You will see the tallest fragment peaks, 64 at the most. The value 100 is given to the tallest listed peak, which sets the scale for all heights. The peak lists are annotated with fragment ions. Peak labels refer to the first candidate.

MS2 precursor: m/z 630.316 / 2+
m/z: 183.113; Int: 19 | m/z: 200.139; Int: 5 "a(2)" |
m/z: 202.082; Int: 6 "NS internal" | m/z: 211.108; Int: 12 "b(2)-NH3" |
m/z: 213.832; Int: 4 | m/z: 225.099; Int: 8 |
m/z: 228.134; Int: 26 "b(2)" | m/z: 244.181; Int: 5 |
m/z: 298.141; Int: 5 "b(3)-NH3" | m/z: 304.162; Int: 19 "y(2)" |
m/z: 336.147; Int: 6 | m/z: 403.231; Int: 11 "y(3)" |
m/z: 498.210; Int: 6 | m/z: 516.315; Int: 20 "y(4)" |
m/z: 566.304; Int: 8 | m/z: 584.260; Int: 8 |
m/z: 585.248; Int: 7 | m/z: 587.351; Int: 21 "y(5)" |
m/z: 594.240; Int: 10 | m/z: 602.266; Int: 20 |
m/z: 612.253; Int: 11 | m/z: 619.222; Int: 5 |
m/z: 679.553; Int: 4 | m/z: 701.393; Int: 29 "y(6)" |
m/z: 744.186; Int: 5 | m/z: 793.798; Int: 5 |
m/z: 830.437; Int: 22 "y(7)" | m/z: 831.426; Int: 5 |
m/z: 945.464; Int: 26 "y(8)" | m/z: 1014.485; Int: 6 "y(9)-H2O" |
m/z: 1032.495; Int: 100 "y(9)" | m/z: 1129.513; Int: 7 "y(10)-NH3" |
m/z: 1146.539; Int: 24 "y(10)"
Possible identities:
  LNSDENALVER (0.99)
Elemental formula: C51H86N16O21
Intensity explained: 71%
Backbone bonds with an ion: 9 of 10
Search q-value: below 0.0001
Protein: RecBCD enzyme subunit RecB (recB, Q8KDI1)
Species: Chlorobaculum tepidum
Order not shown by the fragments: E10-R11

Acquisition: Organism of origin: Chlorobaculum tepidum TLS. The peptides come from proteins digested with trypsin. Peptides were fragmented with HCD.